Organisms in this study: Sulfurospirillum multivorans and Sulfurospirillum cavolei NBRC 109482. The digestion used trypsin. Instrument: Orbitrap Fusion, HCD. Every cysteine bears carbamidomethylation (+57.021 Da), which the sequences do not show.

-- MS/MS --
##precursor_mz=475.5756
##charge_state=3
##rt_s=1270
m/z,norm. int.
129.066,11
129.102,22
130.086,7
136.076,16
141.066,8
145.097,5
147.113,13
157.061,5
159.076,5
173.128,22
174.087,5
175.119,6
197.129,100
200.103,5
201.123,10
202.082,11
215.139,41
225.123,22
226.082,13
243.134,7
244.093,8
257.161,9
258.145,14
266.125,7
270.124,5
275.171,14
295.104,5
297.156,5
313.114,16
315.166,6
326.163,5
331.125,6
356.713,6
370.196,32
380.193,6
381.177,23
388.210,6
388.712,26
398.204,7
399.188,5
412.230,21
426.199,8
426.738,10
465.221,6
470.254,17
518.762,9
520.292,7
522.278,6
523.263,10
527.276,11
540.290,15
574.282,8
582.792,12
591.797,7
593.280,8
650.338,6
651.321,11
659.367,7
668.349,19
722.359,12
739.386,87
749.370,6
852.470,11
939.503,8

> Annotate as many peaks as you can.
y1 +K (147.113); y2 +Q (275.171); y3 +H (412.230); y4 +Q (540.290); y5 +Q (668.349); y6 +A (739.386); y6^2 (370.196); y7 +I (852.470); y7^2 (426.738); y8 +S (939.503); y8^2 (470.254); y9^2 +N (527.276); y10^2 +E (591.797); b2 +EL (243.134); y1-H2O (129.102); y1-NH3 (130.086); y2-H2O (257.161); y2-NH3 (258.145); y4-H2O (522.278); y4-NH3 (523.263); y5-NH3 (651.321); y5-NH3^2 (326.163); y6-NH3 (722.359); y9-NH3^2 (518.762); y10-H2O^2 (582.792); b2-H2O (225.123); a2 (215.139); internal SI-CO (173.128); internal NS-CO (174.087); internal AQ (200.103); internal SI (201.123); internal NS (202.082); internal EN-H2O (226.082); internal EN (244.093); internal QH (266.125); internal NSI-H2O (297.156); internal ENS-H2O (313.114); internal NSI (315.166); internal ENS (331.125); internal AQQH (465.221)

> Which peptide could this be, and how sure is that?
ELENSIAQQHQK [near certain]

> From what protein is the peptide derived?
Phosphatidylcholine 1-acylhydrolase (SMUL_3235, A0AA86APB9, Sulfurospirillum multivorans), residues 74 to 85.